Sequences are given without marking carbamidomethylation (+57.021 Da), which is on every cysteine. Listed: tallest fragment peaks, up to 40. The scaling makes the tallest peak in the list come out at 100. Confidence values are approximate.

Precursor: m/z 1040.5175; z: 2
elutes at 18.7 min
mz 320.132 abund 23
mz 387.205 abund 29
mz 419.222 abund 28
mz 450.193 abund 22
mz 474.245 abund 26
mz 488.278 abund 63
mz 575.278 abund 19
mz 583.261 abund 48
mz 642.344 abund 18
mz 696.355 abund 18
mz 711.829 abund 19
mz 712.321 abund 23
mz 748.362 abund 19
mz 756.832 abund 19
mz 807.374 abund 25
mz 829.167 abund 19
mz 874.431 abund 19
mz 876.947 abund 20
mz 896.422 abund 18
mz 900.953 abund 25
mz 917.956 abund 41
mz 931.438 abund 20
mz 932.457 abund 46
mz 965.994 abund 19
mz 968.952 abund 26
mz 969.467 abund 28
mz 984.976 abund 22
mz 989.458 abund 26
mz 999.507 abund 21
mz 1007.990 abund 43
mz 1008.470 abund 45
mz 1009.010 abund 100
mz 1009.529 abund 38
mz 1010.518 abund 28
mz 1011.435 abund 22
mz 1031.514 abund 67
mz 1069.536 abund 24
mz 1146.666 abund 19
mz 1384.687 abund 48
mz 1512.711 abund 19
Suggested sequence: INM[Oxidation]AHLCIVGCHAVNGVAK
Certainty: good
Modifications: oxidation on M3
Chemical formula: C87H146N28O25S3
Monoisotopic mass: 2079.0176 Da
Precursor mass error: +1.4 ppm
Intensity explained: 27%
Backbone bonds with an ion: 5 of 18
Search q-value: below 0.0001
Protein match: Glycogen phosphorylase, liver form (Pygl, Q9ET01)
Location: 440-458
Organism: Mus musculus
Neutral mass: 2079.020 Da
Marked peaks: {"internal LCI": 387.205, "y5": 488.278, "b5": 583.261, "b6": 696.355, "b12 2+": 711.829, "b8": 969.467, "parent-H2O 2+": 1031.514, "y13": 1384.687}

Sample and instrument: The sample is from Mus musculus. The sample: material: spleen macrophages; health: beta-thalassemia; genotype: Hbbth3/+ (heterozygous beta1/beta2 globin deletion). Protein cleavage by trypsin. Mass spectrometer: timsTOF Pro 2.